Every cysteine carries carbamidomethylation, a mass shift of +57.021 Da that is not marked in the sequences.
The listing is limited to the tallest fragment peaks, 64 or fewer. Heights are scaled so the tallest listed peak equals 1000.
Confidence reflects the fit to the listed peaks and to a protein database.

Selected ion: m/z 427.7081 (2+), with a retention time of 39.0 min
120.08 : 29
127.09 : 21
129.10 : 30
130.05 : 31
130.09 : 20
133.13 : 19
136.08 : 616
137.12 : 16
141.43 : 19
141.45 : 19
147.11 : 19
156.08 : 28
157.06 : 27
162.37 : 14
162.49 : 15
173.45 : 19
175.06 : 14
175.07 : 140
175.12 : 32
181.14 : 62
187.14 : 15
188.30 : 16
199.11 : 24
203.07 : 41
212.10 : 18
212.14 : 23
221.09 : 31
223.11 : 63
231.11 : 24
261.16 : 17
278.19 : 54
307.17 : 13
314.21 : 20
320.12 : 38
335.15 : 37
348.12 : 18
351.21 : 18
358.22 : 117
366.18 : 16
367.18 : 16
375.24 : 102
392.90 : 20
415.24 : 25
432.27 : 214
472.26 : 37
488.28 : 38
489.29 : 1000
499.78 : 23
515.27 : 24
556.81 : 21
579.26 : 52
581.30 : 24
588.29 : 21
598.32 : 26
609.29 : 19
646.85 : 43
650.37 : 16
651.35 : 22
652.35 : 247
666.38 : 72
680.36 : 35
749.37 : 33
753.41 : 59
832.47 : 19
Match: DSYGGPPR[+6.0201] [99%]
Monoisotopic mass: 853.4026 Da
Share of listed intensity explained: 68%
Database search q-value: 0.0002
Residues the ladder does not order: D1-S2
Peak identities:
| m/z | ion |
|---|---|
| 181.14 | y1 +R[+6.0201] |
| 278.19 | y2 +P |
| 375.24 | y3 +P |
| 432.27 | y4 +G |
| 489.29 | y5 +G |
| 652.35 | y6 +Y |
| 203.07 | b2 +DS |
| 261.16 | y2-NH3 |
| 358.22 | y3-NH3 |
| 415.24 | y4-NH3 |
| 472.26 | y5-NH3 |
| 348.12 | b3-H2O |
| 175.07 | a2 |
| 212.10 | int(GGP) |
| 221.09 | int(YG) |
| 136.08 | imm Y |

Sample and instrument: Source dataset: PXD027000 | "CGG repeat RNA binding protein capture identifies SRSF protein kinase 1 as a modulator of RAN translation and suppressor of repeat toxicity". The sample was taken from Homo sapiens. Recorded for this sample: strain: HEK293T; material: cells; extract: FLAG pull-down of PP7-tagged RNA. The proteins were cleaved with trypsin. Fragmentation was carried out by HCD, with Orbitrap Fusion as the instrument.